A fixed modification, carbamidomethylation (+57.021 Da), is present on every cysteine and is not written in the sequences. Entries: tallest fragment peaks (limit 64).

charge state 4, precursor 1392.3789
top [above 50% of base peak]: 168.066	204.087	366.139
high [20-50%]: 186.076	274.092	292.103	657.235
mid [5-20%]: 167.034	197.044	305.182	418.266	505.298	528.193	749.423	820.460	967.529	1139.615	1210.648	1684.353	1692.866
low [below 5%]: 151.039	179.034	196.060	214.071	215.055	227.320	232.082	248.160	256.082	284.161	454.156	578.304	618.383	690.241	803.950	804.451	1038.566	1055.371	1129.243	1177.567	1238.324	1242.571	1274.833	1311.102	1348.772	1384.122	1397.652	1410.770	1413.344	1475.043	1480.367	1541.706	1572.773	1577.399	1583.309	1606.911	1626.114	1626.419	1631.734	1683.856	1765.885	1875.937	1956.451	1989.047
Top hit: QLAHQSN(+2383.84)STNIFFSPVSIATAFAMLSLGTK selected as M+1
Certainty: 0.90
Modifications: an N-glycan of composition HexNAc4Hex7Fuc1NeuAc1 on N7
Formula: C234H374N42O110S
Explained intensity: 84%
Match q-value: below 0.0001
Precursor neutral mass: 5565.486 Da (M+1 peak)
Order not shown by the fragments: Q1-Q5, S6-S14, P15-V16, S17-I18, T29-K30
Peaks accounted for: 168.066 -> ox HexNAc-2H2O, 186.076 -> ox HexNAc-H2O, 204.087 -> ox HexNAc, 248.160 -> y2, 274.092 -> ox NeuAc-H2O, 284.161 -> int(SPV), 292.103 -> ox NeuAc, 305.182 -> y3, 366.139 -> ox HexHexNAc, 418.266 -> y4, 505.298 -> y5, 528.193 -> ox Hex2HexNAc, 578.304 -> b5, 618.383 -> y6, 657.235 -> ox HexHexNAcNeuAc, 749.423 -> y7, 803.950 -> y16^2, 804.451 -> y16^2 13C, 820.460 -> y8, 967.529 -> y9, 1038.566 -> y10, 1139.615 -> y11, 1177.567 -> b11-17, 1210.648 -> y12, 1410.770 -> y14, 1692.866 -> Y1^2, 1765.885 -> Y1+Fuc^2, 1956.451 -> Y4^2

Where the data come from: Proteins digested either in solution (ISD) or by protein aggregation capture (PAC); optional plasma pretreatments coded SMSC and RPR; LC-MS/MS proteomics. The peptides come from proteins digested with trypsin. For these spectra the fragmentation method was HCD.